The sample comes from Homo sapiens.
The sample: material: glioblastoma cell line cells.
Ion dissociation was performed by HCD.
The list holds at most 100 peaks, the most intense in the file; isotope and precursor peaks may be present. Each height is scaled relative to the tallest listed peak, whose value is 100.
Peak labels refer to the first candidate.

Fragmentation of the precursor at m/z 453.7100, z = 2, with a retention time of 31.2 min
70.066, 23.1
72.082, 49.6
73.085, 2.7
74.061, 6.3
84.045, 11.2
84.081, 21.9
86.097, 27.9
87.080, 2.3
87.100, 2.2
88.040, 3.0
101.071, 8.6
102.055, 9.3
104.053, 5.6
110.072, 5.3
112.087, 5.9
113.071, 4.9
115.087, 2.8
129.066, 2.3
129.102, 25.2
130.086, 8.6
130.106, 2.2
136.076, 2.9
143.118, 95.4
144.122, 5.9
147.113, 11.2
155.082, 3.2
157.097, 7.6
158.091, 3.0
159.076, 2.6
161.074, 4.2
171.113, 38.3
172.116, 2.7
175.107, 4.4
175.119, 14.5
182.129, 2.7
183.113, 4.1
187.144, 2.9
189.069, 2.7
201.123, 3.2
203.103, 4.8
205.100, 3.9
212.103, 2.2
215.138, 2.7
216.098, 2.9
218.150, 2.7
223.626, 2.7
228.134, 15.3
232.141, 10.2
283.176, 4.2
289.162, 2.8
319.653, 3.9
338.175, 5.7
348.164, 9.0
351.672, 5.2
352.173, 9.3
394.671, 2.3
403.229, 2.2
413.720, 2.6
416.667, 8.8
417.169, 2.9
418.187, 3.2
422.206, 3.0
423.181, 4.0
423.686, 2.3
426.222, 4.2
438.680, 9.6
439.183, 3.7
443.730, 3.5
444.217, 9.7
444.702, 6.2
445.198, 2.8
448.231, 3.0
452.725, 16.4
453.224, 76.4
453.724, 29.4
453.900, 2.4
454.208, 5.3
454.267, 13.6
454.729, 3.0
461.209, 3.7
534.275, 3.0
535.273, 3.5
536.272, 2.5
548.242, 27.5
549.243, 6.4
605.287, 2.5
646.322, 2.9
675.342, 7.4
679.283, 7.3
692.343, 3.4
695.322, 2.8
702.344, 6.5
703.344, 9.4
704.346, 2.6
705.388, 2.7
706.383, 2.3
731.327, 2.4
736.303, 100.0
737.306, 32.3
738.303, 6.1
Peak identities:
* 175.119 = y1+
* 232.141 = y2+
* 461.209 = y4+
* 548.242 = y5+
* 679.283 = y6+
* 736.303 = y7+
* 418.187 = y8++
* 171.113 = b2+
* 228.134 = b3+
* 158.091 = y1-NH3+
* 143.118 = a2+
* 444.702 = precursor-H2O++
* 445.198 = precursor-NH3++
* 129.102 = internal-VG-CO
* 157.097 = internal-VG
* 161.074 = internal-GM-CO
* 189.069 = internal-GM
* 72.082 = imm V
* 88.040 = imm D
* 104.053 = imm M
* 112.087 = imm R-NH3
* 73.085 = imm V M+1
* 130.106 = internal-VG-CO M+1
* 144.122 = a2+ M+1
* 172.116 = b2+ M+1
* 549.243 = y5+ M+1
* 737.306 = y7+ M+1
* 738.303 = y7+ M+2
Proposed sequence: AVGMSNDGR
How sure: near certain, 99%
Modifications: none | Chemical formula: C34H59N13O14S | Share of listed intensity explained: 50% | Species: Homo sapiens | Precursor neutral mass: 905.405 Da | Order taken from the database: N6-D7